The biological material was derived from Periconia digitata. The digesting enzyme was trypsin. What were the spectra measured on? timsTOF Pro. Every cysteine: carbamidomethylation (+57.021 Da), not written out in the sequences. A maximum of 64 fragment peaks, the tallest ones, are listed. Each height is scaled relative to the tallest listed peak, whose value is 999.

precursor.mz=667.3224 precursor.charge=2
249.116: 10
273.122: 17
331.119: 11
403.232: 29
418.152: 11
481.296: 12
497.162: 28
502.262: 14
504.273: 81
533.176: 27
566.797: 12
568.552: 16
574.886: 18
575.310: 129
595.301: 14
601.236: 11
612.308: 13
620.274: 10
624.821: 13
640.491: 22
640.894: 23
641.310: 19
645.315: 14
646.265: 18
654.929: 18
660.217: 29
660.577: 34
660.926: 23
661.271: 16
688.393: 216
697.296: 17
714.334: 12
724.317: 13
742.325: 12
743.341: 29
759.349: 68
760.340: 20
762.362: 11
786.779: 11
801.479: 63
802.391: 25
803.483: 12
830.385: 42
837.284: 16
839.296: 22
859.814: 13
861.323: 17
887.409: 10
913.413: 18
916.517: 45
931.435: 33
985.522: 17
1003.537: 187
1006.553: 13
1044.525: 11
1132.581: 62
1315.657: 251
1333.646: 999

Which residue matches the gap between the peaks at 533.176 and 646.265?
A difference of 113.089 is observed; it matches leucine or isoleucine (L/I), residue mass 113.084.

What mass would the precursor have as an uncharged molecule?
1332.630 Da [(m/z − 1.00728) × 2].

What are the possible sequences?
  SNESDLLATIDR | 0.99

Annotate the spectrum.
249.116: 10 unassigned
273.122: 17 y2-NH3
331.119: 11 b3
403.232: 29 y3
418.152: 11 b4
481.296: 12 unassigned
497.162: 28 unassigned
502.262: 14 unassigned
504.273: 81 y4
533.176: 27 b5
566.797: 12 y10++
568.552: 16 unassigned
574.886: 18 unassigned
575.310: 129 y5
595.301: 14 unassigned
601.236: 11 unassigned
612.308: 13 unassigned
620.274: 10 unassigned
624.821: 13 unassigned
640.491: 22 unassigned
640.894: 23 unassigned
641.310: 19 unassigned
645.315: 14 unassigned
646.265: 18 b6
654.929: 18 unassigned
660.217: 29 unassigned
660.577: 34 unassigned
660.926: 23 unassigned
661.271: 16 unassigned
688.393: 216 y6
697.296: 17 unassigned
714.334: 12 unassigned
724.317: 13 unassigned
742.325: 12 b7-NH3
743.341: 29 unassigned
759.349: 68 b7
760.340: 20 unassigned
762.362: 11 unassigned
786.779: 11 unassigned
801.479: 63 y7
802.391: 25 a8
803.483: 12 unassigned
830.385: 42 b8
837.284: 16 unassigned
839.296: 22 unassigned
859.814: 13 unassigned
861.323: 17 unassigned
887.409: 10 unassigned
913.413: 18 b9-H2O
916.517: 45 y8
931.435: 33 b9
985.522: 17 y9-H2O
1003.537: 187 y9
1006.553: 13 unassigned
1044.525: 11 b10
1132.581: 62 y10
1315.657: 251 unassigned
1333.646: 999 p